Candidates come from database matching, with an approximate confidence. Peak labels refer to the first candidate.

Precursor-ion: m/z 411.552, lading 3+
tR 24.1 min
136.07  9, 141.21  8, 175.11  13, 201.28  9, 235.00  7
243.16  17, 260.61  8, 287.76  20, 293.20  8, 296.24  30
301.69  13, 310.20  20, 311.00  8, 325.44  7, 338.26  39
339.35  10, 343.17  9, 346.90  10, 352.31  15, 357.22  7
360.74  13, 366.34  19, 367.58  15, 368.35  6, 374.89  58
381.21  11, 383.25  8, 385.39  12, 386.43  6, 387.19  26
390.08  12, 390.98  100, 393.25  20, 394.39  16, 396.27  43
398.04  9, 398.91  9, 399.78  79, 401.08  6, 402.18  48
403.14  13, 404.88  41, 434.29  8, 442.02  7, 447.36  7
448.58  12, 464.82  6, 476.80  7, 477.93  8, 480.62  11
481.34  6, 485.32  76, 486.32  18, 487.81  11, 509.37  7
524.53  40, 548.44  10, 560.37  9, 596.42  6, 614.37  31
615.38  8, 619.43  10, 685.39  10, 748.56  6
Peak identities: 175.11 y1+ +R, 338.26 y2+ +Y, 485.32 y3+ +F, 614.37 y4+ +E, 685.39 y5+ +A, 343.17 y5++, 524.53 y8++ +KAY, 385.39 b3+ +[Carbamidomethyl]-KKA, 548.44 b4+ +Y, 619.43 b5+ +A, 310.20 b5++, 748.56 b6+ +E, 374.89 b6++, 448.58 b7++ +F, 596.42 y4-H2O+, 296.24 b2-H2O+, 357.22 a3+, 136.07 imm(Y), 486.32 y3+ isotope, 615.38 y4+ isotope
Rank 1: [Carbamidomethyl]-KKAYAEFYR
ID confidence: low
Runners-up: K[Carbamidomethyl]KAYAEFYR - very low; KK[Carbamidomethyl]AYAEFYR - very low
Same sequence; the site is what is uncertain.
Protein's organism: Mus musculus

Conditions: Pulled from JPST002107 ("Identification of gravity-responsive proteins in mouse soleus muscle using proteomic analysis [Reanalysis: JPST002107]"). The origin of the sample is Mus musculus. The digest was prepared with trypsin. Fragmentation was carried out by CID, with LTQ Orbitrap Elite as the instrument. MS2 resolution: low (0.5 m/z tolerance).